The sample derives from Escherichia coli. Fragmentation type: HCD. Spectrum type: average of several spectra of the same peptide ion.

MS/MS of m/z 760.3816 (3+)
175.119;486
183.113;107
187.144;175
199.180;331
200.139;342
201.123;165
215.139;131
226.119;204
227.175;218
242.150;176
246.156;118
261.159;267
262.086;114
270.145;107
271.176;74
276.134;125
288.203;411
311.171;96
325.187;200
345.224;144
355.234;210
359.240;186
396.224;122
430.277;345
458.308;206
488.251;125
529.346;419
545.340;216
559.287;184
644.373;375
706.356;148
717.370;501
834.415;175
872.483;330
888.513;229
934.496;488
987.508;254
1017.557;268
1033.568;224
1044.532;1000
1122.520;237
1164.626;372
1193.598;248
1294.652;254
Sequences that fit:
* YPQVAFQSSGGIGDIDDVAALR 0.70
* YPQVAFQSSGGIGDIN[+0.9840]DVAALR 0.20
Peak assignments, assuming the first:
mz,ion
1044.53,y10
175.12,y1
529.35,y5
288.20,y2
644.37,y6
430.28,y4
872.48,y8
987.51,y9
1122.52,b11
355.23,int(VAAL)
226.12,int(PQ)
325.19,int(PQV)
359.24,y3
559.29,b5
242.15,int(VAA)
834.42,b7
706.36,b6
488.25,b4
276.13,int(FQ)
396.22,int(PQVA)
271.18,y2-NH3